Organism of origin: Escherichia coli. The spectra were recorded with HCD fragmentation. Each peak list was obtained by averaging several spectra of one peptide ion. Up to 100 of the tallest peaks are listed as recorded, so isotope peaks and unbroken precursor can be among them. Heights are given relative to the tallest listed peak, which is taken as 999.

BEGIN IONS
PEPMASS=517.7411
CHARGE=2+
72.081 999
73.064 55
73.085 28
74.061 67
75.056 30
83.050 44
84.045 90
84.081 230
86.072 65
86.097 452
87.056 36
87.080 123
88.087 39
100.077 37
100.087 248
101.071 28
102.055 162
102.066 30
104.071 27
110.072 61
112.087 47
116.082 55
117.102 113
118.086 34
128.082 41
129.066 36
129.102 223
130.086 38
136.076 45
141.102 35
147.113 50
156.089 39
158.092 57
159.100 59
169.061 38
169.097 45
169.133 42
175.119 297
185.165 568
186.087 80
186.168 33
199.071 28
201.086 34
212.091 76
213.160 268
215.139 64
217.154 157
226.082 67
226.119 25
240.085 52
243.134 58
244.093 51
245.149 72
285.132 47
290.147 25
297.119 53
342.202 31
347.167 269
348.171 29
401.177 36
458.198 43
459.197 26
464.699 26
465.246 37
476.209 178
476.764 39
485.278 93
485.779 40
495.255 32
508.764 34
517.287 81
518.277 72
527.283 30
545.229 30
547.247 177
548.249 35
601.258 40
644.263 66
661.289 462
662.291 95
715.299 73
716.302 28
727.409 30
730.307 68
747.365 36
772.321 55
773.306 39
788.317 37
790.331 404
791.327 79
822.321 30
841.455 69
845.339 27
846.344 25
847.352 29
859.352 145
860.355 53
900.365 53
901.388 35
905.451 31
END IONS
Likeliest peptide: VL(diox)ENAEGDR
Estimated confidence: confident, 99%
Mods: dioxidation on L2
Explained intensity: 50%
Bonds covered: 7 of 8
Source protein: Chaperone protein DnaK (dnaK, P0A6Y8)
Location: 26-34
Fragment matches: Imm-V 72.081, Imm-V M+1 73.085, Imm-E-H2O 84.045, Imm-L/I 86.097, Imm-N 87.056, Imm-E 102.055, Imm-R-NH3 112.087, y1-NH3+ 158.092, y1+ 175.119, int(NA) 186.087, int(AE) 201.086, a2+ 217.154, int(EN-H2O) 226.082, int(EN) 244.093, b2+ 245.149, y2+ 290.147, y3+ 347.167, y3+ M+1 348.171, y4-H2O+ 458.198, y4-H2O+ M+1 459.197, y4+ 476.209, y5+ 547.247, y5+ M+1 548.249, y6-NH3+ 644.263, y6+ 661.289, y6+ M+1 662.291, y7-H2O+ 772.321, y7-NH3+ 773.306, y7+ 790.331, y7+ M+1 791.327